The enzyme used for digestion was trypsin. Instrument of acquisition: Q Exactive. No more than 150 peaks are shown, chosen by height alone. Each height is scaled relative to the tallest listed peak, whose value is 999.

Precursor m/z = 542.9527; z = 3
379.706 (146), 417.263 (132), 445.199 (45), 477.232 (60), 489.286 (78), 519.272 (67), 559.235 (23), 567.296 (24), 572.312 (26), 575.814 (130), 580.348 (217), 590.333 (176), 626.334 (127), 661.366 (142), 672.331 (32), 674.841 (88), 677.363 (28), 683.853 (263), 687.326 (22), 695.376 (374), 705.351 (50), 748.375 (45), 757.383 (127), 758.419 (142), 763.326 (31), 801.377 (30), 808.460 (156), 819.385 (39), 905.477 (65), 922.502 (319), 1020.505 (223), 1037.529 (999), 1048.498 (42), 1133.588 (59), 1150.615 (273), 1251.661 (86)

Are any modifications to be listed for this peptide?
None.

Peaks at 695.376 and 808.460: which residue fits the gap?
The two peaks differ by 113.084; this matches leucine or isoleucine (L/I), residue mass 113.084.

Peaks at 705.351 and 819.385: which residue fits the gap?
The difference is 114.034, which corresponds to asparagine (N), residue mass 114.043.

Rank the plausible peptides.
LFDTIDNLDYAAKK
Certainty: very high
Other possibilities: n/a

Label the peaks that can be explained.
ion	m/z
y_9	1037.529
y_6	695.376
y_8	922.502
y_10	1150.615
y_12 2+	683.853
y_9-NH3	1020.505
y_5	580.348
y_7	808.460
y_10 2+	575.814
y_13 2+	757.383
y_11 2+	626.334
y_12-H2O 2+	674.841
y_11	1251.661
y_9 2+	519.272
y_8-NH3	905.477
b_4	477.232
y_10-NH3	1133.588
b_6	705.351
y_13-H2O 2+	748.375
internal DTID	445.199
b_7	819.385
b_7-H2O	801.377
y_6-H2O	677.363
b_5-H2O	572.312
y_10-NH3 2+	567.296

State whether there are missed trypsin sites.
1 found, after K13.

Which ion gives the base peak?
Peak m/z 1037.529 -> y_9: the last 9 residues (DNLDYAAKK), charge 1+.